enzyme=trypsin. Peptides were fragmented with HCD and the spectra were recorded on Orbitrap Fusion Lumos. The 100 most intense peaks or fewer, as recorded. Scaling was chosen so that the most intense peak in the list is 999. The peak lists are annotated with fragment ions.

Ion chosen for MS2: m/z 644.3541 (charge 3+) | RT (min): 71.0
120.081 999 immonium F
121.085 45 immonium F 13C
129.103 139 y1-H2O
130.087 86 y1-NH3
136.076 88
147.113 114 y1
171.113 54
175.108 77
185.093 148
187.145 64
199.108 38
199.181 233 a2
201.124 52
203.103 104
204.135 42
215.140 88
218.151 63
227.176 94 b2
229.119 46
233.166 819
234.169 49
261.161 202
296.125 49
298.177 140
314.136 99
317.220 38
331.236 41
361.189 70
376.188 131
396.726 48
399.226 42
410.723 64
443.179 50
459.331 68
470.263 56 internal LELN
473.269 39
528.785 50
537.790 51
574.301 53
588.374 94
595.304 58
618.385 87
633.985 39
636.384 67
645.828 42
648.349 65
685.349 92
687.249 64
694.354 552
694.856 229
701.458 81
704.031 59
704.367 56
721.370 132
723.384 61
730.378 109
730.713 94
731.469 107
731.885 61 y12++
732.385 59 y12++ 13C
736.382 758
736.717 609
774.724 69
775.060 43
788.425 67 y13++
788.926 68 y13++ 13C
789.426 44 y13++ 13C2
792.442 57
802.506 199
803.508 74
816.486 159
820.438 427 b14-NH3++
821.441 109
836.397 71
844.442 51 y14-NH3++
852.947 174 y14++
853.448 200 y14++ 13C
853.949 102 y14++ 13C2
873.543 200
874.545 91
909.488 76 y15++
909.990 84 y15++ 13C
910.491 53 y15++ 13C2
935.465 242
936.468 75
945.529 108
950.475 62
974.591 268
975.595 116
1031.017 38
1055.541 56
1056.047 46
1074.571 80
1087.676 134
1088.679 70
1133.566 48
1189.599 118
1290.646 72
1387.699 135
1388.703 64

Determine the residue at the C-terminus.
K (lysine).

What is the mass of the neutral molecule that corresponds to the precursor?
1930.040 Da [(m/z − 1.00728) × 3].

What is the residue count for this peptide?
Length: 16 residues.

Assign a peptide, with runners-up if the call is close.
1) ILELNLNEEEKALFQK, probability 99%